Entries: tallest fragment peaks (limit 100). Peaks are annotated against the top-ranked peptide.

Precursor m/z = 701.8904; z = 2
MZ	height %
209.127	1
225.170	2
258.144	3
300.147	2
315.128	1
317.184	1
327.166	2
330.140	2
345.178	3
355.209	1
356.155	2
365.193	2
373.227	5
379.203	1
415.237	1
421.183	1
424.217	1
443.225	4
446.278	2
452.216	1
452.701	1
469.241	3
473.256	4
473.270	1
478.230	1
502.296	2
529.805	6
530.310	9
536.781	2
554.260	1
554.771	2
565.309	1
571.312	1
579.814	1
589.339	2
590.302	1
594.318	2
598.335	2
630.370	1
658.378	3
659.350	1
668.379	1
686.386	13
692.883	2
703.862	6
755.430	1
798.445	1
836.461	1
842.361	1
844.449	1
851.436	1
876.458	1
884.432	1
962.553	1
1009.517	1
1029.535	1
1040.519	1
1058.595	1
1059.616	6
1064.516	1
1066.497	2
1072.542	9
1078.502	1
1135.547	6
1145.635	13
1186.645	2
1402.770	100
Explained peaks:
* 502.30 = y5
* 589.34 = y6 +S
* 686.39 = y7 +P
* 1058.60 = y10 +PFK
* 529.81 = y10++
* 1145.64 = y11 +S
* 658.38 = y13++ +GI
* 258.14 = b3 +SGI
* 345.18 = b4 +S
* 1072.54 = b11
* 536.78 = b11++
* 571.31 = y6-H2O
* 668.38 = y7-H2O
* 327.17 = b4-H2O
* 424.22 = b5-H2O
* 317.18 = a4
* 692.88 = precursor-H2O++
* 1402.77 = precursor
* 356.16 = internal PSGN
* 373.23 = internal PFK
* 469.24 = internal PSGNI
Rank 1: SGISPFKPSGNIAK - 0.99
Mods: none | Precursor error: +3.3 ppm | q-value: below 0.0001 | Species: Caulobacter vibrioides | Observed mass: 1401.766 Da

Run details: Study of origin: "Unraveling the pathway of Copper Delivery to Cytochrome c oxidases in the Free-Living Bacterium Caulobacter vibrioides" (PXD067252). Sample origin: Caulobacter vibrioides NA1000. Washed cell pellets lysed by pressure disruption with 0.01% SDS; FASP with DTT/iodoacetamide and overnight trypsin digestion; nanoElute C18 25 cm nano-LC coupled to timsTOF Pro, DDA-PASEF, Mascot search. The sample: strain: NA1000; material: whole cells. Proteins were digested with trypsin. Measured on timsTOF Pro.